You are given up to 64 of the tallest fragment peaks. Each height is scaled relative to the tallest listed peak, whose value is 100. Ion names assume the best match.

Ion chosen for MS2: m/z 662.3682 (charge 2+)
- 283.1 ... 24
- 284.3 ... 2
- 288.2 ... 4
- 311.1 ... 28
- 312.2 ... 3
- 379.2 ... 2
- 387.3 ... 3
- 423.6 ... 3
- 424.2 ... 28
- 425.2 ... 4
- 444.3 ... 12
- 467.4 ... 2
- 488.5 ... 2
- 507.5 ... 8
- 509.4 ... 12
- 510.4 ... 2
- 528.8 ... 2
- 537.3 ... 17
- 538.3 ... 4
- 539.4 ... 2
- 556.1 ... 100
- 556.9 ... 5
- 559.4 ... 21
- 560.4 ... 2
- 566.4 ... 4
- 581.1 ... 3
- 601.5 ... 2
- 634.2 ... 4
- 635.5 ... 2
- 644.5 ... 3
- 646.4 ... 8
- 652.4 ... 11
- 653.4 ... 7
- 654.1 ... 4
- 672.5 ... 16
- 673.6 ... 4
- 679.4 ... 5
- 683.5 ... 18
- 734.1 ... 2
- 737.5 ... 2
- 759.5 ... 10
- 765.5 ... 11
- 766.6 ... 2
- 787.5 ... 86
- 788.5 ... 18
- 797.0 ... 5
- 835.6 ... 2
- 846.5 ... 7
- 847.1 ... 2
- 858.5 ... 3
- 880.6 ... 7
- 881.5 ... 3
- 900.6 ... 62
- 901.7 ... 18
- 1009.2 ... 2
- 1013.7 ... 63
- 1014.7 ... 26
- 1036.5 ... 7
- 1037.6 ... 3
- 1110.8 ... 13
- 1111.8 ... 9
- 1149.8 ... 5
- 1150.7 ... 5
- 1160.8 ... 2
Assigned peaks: 283.1 (a2), 288.2 (y2), 311.1 (b2), 387.3 (y3), 424.2 (b3), 425.2 (b3 iso1), 444.3 (y4), 507.5 (y9++), 509.4 (a4), 537.3 (b4), 538.3 (b4 iso1), 559.4 (y5), 560.4 (y5 iso1), 581.1 (y10++), 652.4 (b5), 672.5 (y6), 673.6 (y6 iso1), 765.5 (b6), 766.6 (b6 iso1), 787.5 (y7), 788.5 (y7 iso1), 880.6 (b7), 881.5 (b7 iso1), 900.6 (y8), 901.7 (y8 iso1), 1013.7 (y9), 1014.7 (y9 iso1), 1036.5 (b9), 1037.6 (b9 iso1), 1149.8 (b10)
Best match: YFLIDLDGVIR - 99%
Chemical formula: C63H98N14O17
Monoisotopic mass: 1322.7234 Da
Precursor mass error: -1.2 ppm
Backbone bonds with an ion: 10 of 10
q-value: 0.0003

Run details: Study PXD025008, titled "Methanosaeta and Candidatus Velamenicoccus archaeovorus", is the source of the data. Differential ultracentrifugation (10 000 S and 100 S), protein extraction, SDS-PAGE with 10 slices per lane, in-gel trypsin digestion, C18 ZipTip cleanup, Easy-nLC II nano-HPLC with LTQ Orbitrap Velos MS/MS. Experimental condition: run type: fraction series; organism: Methanosaeta and Candidatus Velamenicoccus archaeovorus (enrichment culture); material: cells; medium: methanogenic medium with limonene as carbon source; fraction: gel slice 10. Digested with trypsin. Spectra were acquired by CID fragmentation; the instrument was LTQ Orbitrap Velos. Fragment m/z values are accurate only to about 0.5.